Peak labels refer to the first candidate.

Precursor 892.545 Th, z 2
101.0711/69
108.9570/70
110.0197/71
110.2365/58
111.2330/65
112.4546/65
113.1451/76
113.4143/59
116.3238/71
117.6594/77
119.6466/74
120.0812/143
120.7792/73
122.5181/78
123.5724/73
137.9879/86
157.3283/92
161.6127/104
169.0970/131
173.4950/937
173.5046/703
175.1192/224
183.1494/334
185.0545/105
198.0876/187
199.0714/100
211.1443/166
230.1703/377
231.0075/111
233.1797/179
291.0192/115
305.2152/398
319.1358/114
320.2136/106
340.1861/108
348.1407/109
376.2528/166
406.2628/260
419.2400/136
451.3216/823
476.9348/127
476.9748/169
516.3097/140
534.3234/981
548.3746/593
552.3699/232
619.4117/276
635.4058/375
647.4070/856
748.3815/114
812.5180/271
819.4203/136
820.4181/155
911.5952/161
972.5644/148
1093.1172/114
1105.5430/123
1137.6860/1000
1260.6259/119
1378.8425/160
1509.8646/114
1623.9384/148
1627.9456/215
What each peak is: {"451.3216": "y1 +K[TMTpro]", "552.3699": "y2 +T", "812.5180": "y4 +FL", "911.5952": "y5 +V", "1137.6860": "y7 +PE", "1378.8425": "y9 +QI", "406.2628": "b1 +[TMTpro]-T", "534.3234": "b2 +Q", "647.4070": "b3 +I", "972.5644": "b6 +PEV", "516.3097": "b2-H2O", "619.4117": "a3", "340.1861": "internal IPE", "101.0711": "imm. Q", "120.0812": "imm. F", "305.2152": "tag ion"}
Possible peptides:
1) [TMTpro]-TQIPEVFLTK[TMTpro] - 99%
Modifications: a TMTpro tag on the N-terminus and a TMTpro tag on K10
Elemental formula: C71[13C]14H140N14[15N]4O22
Explained intensity: 43%
Bonds covered: 7 of 9
From protein: Vitamin D-binding protein (GC, Q3MHN5)
Position in protein: 353-362
Species: Bos taurus
Precursor neutral mass: 1783.075 Da

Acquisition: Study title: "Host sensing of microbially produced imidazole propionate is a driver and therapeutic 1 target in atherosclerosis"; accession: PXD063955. The sample under study is from Mus musculus. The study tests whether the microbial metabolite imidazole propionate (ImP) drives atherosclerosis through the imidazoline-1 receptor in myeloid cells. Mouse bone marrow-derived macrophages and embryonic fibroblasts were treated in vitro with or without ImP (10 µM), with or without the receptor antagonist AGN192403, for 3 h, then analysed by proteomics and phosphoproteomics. For digestion, trypsin was used. Mass spectrometer: Orbitrap Fusion. Fragmentation method: HCD.